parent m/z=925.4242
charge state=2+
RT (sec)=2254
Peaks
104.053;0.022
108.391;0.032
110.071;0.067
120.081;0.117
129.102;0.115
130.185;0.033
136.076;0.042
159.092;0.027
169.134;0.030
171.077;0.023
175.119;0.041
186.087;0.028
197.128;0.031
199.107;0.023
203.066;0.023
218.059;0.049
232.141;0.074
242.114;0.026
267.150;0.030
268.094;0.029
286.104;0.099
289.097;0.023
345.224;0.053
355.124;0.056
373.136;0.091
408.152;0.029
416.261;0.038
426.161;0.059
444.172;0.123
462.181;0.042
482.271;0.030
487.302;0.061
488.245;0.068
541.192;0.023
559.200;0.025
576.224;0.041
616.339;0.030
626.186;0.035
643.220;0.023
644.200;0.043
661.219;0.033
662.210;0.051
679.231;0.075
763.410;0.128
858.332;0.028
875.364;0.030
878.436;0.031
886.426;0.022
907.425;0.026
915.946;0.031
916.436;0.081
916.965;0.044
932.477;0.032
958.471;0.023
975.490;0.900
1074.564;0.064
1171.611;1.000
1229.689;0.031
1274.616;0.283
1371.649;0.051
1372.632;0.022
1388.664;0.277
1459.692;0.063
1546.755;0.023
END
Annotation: 120.081 -> Imm-F | 169.134 -> internal-PV-CO | 175.119 -> y1 | 186.087 -> internal-AN | 197.128 -> internal-PV | 203.066 -> b2 | 218.059 -> internal-NC | 232.141 -> y2 | 286.104 -> b3-H2O | 289.097 -> internal-ANC | 345.224 -> y3 | 373.136 -> b4-H2O | 416.261 -> y4 | 444.172 -> b5-H2O | 462.181 -> b5 | 487.302 -> y5 | 488.245 -> y9++ | 559.200 -> b6-NH3 | 576.224 -> b6 | 616.339 -> y6 | 661.219 -> b7-H2O | 662.210 -> b7-NH3 | 679.231 -> b7 | 763.410 -> y7 | 858.332 -> b9-NH3 | 875.364 -> b9 | 878.436 -> y8 | 958.471 -> y9-NH3 | 975.490 -> y9 | 1074.564 -> y10 | 1171.611 -> y11 | 1274.616 -> y12 | 1371.649 -> y13-NH3 | 1388.664 -> y13 | 1459.692 -> y14 | 1546.755 -> y15
Ranking:
#1 DSTSANCPVPDFEAALGR [0.99]
Mods: none
Formula: C77H120N22O29S
Monoisotopic mass: 1848.8312 Da
Precursor error: +1.4 ppm
Matched intensity: 80%
Bond coverage: 16 of 17
From protein: Glutamyl-tRNA(Gln) amidotransferase subunit A (gatA, B2UMP4)
Location: 229-246

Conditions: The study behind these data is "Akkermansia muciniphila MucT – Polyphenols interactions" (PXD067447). The specimen is from Akkermansia muciniphila ATCC BAA-835. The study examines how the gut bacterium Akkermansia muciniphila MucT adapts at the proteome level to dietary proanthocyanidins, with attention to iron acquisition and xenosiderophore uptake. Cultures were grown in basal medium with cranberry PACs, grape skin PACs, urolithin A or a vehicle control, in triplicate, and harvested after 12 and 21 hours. Sample details: strain: MucT (ATCC BAA-835); material: cells; medium: basal medium; treatment: vehicle control; time: 12 h. Enzymatic digestion was performed using trypsin. Data were collected with HCD fragmentation on Orbitrap Exploris 480.